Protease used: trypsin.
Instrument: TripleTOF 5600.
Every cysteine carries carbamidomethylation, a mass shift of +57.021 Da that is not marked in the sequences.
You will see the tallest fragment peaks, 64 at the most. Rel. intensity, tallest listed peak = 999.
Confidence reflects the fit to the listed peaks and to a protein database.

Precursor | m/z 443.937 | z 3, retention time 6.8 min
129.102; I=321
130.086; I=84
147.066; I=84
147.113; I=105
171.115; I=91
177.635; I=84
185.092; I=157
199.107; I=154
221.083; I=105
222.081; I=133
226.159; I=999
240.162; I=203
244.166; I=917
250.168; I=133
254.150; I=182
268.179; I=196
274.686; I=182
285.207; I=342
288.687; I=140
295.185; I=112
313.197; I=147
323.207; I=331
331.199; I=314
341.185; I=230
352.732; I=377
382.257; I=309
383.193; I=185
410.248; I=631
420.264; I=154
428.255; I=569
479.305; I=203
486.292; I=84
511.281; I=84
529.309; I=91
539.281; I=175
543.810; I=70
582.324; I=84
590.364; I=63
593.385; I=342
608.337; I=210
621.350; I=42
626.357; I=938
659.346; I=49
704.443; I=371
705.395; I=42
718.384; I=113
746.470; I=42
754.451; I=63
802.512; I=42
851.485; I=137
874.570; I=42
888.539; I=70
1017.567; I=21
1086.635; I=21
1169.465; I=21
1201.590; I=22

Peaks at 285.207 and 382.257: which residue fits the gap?
The observed gap, 97.050, agrees with the residue mass of proline (P), 97.053.

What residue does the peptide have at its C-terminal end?
Lysine, written K.

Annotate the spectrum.
147.113	y1 +K
244.166	y2 +P
331.199	y3 +S
428.255	y4 +P
626.357	y6 +PT
754.451	y7 +K
851.485	y8 +P
285.207	b2 +RK
382.257	b3 +P
479.305	b4 +P
240.162	b4++
288.687	b5++ +P
704.443	b6 +K
352.732	b6++
1086.635	b10
129.102	y1-H2O
130.086	y1-NH3
511.281	y5-H2O
608.337	y6-H2O
268.179	b2-NH3
171.115	PT-CO internal
185.092	PS internal
199.107	PT internal
323.207	KPP internal
383.193	PTPS internal
420.264	KPPP internal

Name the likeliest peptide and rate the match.
RKPPPKPTPSPK
Probability correct: 99%

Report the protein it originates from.
Cylicin N-terminal domain-containing protein (CYLC2, G1SWL8), residues 95 to 106.

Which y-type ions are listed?
y1, y2, y3, y4, y6, y7 and y8.

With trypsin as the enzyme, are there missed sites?
Yes; the enzyme missed 1, after R1.